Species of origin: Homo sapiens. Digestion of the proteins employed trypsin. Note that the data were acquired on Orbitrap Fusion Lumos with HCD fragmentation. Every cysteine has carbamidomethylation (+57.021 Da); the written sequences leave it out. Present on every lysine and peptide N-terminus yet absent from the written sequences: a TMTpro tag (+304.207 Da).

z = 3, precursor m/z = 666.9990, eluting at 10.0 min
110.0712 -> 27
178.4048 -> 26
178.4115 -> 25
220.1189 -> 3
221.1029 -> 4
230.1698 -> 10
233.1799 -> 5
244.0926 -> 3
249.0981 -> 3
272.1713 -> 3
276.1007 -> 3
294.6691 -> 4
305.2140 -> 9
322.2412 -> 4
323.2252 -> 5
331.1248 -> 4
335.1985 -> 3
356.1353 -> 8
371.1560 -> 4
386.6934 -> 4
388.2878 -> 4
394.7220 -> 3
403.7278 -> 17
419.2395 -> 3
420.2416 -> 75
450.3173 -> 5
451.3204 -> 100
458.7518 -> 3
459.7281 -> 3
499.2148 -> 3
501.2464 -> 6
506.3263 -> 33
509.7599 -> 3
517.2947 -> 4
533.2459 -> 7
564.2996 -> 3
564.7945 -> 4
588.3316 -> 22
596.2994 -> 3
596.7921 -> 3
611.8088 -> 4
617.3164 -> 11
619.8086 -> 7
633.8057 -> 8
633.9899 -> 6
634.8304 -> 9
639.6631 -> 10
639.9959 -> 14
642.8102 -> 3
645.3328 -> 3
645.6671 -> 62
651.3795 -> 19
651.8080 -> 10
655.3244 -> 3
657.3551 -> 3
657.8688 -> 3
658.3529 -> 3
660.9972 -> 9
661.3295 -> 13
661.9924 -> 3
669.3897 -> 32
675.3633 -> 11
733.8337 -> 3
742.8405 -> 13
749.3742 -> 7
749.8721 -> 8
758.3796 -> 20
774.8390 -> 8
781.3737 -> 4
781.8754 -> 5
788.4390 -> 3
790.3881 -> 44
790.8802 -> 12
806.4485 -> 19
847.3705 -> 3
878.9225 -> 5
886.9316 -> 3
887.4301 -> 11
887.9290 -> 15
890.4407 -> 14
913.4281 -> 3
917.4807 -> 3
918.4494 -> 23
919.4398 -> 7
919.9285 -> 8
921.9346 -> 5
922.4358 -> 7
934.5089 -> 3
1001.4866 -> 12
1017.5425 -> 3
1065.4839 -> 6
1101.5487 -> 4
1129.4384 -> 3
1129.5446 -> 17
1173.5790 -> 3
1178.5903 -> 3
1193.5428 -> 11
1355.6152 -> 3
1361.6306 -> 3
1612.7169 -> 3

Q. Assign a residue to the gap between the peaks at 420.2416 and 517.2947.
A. Gap of 97.0531 observed, consistent with residue mass 97.0528 for proline (P).

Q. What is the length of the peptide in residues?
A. It has 11 residues.

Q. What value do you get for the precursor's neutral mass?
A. 1997.975 Da, which is the difference m/z − 1.00728 multiplied by 3.

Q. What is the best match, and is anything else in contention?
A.
1. DPASDQM(ox)QHW(diox)K, 90%

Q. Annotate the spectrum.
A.
immonium H 110.0712
int(DQ) 244.0926
int(QM(ox)) 276.1007
cleaved tag 305.2140
int(SDQ) 331.1248
y2++ 335.1985
int(HW(diox)) 356.1353
int(PASD) 371.1560
y3++ 403.7278
b1+ 420.2416
y1+ 451.3204
int(PASDQ) 499.2148
b2+ 517.2947
b3+ 588.3316
y6-NH3++ 596.7921
precursor-CH4SO+++ 645.6671
y2-H2O+ 651.3795
b4-H2O+ 657.3551
precursor-H2O+++ 660.9972
precursor-NH3+++ 661.3295
y2+ 669.3897
b4+ 675.3633
b10++ 774.8390
y10-H2O++ 781.3737
y10-H2O++ isotope 781.8754
y3-H2O+ 788.4390
b5+ 790.3881
y3+ 806.4485
y4-NH3+ 917.4807
b6+ 918.4494
y4+ 934.5089
b7-CH4SO+ 1001.4866
y5-CH4SO+ 1017.5425
b7+ 1065.4839
b8-CH4SO+ 1129.5446
b8+ 1193.5428

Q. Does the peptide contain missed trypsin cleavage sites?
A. There are none.

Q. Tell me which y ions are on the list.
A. y1, y2, y3 and y4.